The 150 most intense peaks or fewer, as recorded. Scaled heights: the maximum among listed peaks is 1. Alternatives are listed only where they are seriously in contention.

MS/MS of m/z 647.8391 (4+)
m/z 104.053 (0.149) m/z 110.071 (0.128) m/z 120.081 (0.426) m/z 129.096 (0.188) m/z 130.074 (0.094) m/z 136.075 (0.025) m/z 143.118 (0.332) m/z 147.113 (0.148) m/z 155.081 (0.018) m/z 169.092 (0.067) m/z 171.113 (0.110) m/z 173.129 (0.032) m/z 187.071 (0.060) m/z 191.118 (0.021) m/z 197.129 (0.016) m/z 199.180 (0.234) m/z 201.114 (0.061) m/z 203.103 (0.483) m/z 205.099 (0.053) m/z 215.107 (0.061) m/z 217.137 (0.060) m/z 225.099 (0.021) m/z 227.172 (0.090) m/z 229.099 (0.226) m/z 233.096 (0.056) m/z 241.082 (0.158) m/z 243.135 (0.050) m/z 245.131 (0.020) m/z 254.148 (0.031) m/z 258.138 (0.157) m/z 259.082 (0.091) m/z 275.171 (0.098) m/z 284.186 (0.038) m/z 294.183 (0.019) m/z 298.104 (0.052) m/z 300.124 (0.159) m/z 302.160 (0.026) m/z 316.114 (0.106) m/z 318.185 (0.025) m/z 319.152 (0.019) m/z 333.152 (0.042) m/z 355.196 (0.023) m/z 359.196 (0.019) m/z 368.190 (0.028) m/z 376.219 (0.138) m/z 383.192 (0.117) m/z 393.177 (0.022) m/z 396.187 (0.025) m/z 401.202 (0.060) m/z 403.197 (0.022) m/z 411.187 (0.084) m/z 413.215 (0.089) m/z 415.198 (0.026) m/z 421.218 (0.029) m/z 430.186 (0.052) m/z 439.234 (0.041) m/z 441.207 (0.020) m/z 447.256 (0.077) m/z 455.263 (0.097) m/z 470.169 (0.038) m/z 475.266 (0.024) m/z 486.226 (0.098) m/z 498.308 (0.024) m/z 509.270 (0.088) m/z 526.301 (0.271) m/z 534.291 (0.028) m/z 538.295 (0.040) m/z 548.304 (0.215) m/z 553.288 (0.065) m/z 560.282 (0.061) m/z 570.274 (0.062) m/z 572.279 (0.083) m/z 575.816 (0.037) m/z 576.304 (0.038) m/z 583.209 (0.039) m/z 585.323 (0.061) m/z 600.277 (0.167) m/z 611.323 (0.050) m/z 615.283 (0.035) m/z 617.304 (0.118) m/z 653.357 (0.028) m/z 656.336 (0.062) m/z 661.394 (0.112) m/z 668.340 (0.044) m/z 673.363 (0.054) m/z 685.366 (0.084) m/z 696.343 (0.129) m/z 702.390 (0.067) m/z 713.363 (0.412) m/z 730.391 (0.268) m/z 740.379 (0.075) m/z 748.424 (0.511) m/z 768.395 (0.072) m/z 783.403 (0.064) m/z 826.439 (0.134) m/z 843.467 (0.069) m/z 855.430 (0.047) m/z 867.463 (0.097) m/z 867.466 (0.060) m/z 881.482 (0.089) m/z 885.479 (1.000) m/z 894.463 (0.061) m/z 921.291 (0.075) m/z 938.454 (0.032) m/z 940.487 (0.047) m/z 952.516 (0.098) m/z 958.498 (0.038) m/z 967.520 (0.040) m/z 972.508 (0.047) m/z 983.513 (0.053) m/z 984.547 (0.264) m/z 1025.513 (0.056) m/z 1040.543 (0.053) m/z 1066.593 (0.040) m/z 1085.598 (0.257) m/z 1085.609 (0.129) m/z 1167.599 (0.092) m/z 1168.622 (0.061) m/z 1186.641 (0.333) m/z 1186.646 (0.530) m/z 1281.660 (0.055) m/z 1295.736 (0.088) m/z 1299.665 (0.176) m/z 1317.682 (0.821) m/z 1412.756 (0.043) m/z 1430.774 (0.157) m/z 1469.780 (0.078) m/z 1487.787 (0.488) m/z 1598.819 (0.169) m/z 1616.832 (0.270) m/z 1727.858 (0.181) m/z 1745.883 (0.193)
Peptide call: IINNAFGIEEGLMTTVHSITATQK (firm)
PTMs: none | Elemental formula: C113H186N30O37S | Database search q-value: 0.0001 | Neutral mass: 2587.327 Da
Peak annotations:
- 104.05: M immonium
- 110.07: H immonium
- 120.08: F immonium
- 143.12: int. GI-28
- 147.11: y1
- 171.11: int. GI
- 187.07: int. EG
- 199.18: a2
- 203.10: int. TT
- 205.10: int. FG
- 217.14: int. LM-28
- 225.10: int. HS
- 227.17: b2
- 233.10: int. MT
- 243.14: int. IE
- 245.13: int. LM
- 275.17: y2
- 298.10: int. EEG-18
- 316.11: int. EEG
- 359.20: y3-17
- 376.22: y3
- 413.22: int. INNA
- 439.23: int. TTVH
- 447.26: y4
- 455.26: b4
- 509.27: b5-17
- 526.30: b5
- 534.29: y10-18^2+
- 548.30: y5
- 656.34: b6-17
- 661.39: y6
- 673.36: b6
- 702.39: a7
- 713.36: b7-17
- 730.39: b7
- 748.42: y7
- 826.44: b8-17
- 843.47: b8
- 867.47: y8-18
- 885.48: y8
- 958.50: y18^2+
- 967.52: y9-17
- 972.51: b9
- 984.55: y9
- 1085.60: y10
- 1168.62: y11-18
- 1186.64: y11
- 1299.67: y12-18
- 1317.68: y12
- 1412.76: y13-18
- 1430.77: y13
- 1469.78: y14-18
- 1487.79: y14
- 1598.82: y15-18
- 1616.83: y15
- 1727.86: y16-18
- 1745.88: y16

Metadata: Enzyme: trypsin.